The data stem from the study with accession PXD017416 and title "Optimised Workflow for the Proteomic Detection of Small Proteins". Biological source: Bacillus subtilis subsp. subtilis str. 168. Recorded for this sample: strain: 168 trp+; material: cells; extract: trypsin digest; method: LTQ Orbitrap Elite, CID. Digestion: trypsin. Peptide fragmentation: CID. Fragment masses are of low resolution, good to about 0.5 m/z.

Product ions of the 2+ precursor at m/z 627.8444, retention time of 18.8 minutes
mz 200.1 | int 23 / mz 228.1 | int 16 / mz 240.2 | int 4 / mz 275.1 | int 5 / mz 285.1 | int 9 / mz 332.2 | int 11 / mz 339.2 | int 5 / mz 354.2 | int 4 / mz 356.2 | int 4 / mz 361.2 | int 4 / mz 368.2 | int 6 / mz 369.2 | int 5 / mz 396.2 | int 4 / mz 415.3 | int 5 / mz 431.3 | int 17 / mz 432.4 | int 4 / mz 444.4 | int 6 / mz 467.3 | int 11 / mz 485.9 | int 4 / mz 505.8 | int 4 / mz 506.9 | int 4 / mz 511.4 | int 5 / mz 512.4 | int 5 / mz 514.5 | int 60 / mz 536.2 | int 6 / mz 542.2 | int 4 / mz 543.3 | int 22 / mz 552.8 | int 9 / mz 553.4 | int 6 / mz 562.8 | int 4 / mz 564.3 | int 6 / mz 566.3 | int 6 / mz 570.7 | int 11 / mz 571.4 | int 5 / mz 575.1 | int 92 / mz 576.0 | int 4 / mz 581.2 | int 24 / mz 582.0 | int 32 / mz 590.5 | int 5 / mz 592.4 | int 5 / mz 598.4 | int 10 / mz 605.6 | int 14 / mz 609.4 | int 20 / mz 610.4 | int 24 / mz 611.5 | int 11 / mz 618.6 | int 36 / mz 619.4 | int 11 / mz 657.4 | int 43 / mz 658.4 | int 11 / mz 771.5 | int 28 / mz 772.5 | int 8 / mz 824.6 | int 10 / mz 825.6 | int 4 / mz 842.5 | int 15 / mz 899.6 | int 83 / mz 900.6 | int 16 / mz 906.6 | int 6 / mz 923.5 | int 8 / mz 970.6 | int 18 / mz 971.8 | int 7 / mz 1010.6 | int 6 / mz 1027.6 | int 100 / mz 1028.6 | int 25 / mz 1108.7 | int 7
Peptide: (cam)-GLGAGANPEVGKK [55%]
Peak identities:
- y2, 275.1
- y3, 332.2
- y4, 431.3
- y6, 657.4
- y7, 771.5
- y8, 842.5
- y9, 899.6
- y10, 970.6
- y10++, 485.9
- y11, 1027.6
- y11++, 514.5
- b2, 228.1
- b3, 285.1
- b4, 356.2
- b7, 598.4
- b10, 923.5
- b12, 1108.7
- y5-NH3, 543.3
- y11-NH3, 1010.6
- b10-NH3, 906.6
- a2, 200.1
- y8-H2O or b9, 824.6
- prec-H2O++, 618.6
- y4 isotope, 432.4
- y6 isotope, 658.4
- y7 isotope, 772.5
- y9 isotope, 900.6
- y10 isotope, 971.8
- y11 isotope, 1028.6